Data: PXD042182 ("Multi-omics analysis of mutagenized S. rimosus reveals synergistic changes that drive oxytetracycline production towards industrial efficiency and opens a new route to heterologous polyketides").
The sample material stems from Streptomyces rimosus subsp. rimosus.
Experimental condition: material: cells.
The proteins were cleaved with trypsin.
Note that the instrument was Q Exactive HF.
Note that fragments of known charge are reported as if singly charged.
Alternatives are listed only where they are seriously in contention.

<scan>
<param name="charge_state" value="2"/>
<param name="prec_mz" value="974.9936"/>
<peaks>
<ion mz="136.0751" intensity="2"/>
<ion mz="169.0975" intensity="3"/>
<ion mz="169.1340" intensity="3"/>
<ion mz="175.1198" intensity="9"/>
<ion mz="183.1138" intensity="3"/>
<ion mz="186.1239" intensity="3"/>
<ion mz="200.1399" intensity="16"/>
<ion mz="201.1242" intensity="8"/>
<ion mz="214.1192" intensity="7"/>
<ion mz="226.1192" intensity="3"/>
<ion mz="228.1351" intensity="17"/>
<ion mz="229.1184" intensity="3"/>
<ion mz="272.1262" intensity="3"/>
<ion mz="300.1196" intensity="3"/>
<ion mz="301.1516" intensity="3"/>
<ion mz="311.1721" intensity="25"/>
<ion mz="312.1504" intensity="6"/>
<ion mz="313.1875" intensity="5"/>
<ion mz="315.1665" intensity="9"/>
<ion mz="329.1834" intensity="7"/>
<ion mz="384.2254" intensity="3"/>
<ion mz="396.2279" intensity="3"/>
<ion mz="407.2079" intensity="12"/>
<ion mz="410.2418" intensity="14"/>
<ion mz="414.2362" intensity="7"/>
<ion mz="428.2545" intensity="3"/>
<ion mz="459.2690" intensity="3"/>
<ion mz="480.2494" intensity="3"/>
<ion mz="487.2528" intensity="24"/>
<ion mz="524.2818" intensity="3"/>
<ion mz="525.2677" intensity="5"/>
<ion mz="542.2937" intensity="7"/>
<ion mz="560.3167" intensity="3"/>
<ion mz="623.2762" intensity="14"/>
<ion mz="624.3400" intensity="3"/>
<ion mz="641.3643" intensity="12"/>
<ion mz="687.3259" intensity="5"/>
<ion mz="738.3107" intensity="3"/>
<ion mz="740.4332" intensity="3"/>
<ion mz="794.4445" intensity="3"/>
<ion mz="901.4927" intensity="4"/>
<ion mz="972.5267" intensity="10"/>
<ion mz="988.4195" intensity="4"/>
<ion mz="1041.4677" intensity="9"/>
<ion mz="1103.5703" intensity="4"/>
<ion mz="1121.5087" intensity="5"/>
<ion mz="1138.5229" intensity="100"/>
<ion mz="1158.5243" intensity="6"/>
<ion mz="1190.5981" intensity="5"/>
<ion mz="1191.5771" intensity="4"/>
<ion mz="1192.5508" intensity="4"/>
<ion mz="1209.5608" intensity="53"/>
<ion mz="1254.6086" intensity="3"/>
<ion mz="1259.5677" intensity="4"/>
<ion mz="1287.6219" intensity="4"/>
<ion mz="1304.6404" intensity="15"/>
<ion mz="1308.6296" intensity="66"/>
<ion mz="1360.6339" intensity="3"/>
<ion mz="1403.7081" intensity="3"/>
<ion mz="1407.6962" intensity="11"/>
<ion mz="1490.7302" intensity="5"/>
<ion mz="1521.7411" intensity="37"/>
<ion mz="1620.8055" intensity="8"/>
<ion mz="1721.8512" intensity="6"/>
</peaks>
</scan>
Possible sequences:
- NITVNVVAPGFVDTDMTR | firm, 99%
Chemical formula: C84H137N23O28S
Error: +0.1 ppm
Share of listed intensity explained: 75%
Bond coverage: 11 of 17
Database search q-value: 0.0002
Source protein: 3-oxoacyl-[acyl-carrier-protein] reductase (fabG12, A0ABY3Z9G3)
Residues: 162-179
Species: Streptomyces rimosus
Order not fixed by the main ion series: N1-I2, G10-V12, D13-D15, M16-T17
Explained peaks: 169.0975 [internal-AP], 175.1198 [y1+], 183.1138 [internal-TV-H2O], 186.1239 [internal-VN-CO], 200.1399 [a2+], 201.1242 [internal-TV], 214.1192 [internal-VN], 226.1192 [internal-APG], 228.1351 [b2+], 311.1721 [b3-H2O+], 313.1875 [internal-VNV], 315.1665 [internal-TVN], 329.1834 [b3+], 384.2254 [internal-NVVA], 407.2079 [y3+], 410.2418 [b4-H2O+], 414.2362 [internal-TVNV], 428.2545 [b4+], 524.2818 [b5-H2O+], 525.2677 [b5-NH3+], 542.2937 [b5+], 624.3400 [b6-NH3+], 641.3643 [b6+], 738.3107 [y6+], 740.4332 [b7+], 794.4445 [b8-NH3+], 1041.4677 [y9+], 1138.5229 [y10+], 1209.5608 [y11+], 1308.6296 [y12+], 1407.6962 [y13+], 1521.7411 [y14+], 1620.8055 [y15+], 1721.8512 [y16+]